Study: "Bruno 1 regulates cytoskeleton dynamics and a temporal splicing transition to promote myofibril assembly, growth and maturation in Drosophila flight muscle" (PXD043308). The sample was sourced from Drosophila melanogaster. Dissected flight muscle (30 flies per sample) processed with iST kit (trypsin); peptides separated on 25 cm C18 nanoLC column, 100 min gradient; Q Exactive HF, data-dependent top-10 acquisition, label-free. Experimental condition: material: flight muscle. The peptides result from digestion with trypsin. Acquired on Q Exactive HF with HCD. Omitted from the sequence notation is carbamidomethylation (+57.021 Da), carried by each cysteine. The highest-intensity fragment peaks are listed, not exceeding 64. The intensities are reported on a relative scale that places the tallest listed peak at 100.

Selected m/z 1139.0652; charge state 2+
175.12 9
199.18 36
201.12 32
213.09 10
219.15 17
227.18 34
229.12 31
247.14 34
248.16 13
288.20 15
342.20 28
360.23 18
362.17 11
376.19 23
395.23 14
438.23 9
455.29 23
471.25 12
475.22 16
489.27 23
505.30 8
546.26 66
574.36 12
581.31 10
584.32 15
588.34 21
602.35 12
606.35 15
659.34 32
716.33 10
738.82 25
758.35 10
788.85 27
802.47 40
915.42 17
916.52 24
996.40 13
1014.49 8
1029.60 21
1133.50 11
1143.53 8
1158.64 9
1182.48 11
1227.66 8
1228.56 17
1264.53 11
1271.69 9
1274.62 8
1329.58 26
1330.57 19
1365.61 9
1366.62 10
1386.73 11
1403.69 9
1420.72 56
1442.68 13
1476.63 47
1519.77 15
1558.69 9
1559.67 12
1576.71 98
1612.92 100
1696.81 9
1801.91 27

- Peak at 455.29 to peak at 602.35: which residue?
  The gap amounts to 147.06; the matching residue is phenylalanine (F) at residue mass 147.07.

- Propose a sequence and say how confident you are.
  IILDFVPNHSSTENEWFTK
Conf.: 99%

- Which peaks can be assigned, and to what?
  a(2)+ 199.18 | b(2)+ 227.18 | y(2)+ 248.16 | int ILD 342.20 | int DFV 362.17 | int LDF 376.19 | y(3)+ 395.23 | b(4)+ 455.29 | int ILDF 489.27 | a(5)+ 574.36 | y(4)+ 581.31 | b(5)+ 602.35 | y(13)++ 788.85 | y(10)+ 1228.56 | y(11)+ 1365.61 | y(11)+ isotope 1366.62 | y(13)-H2O+ 1558.69 | y(13)-NH3+ 1559.67 | y(13)+ 1576.71 | b(15)+ 1696.81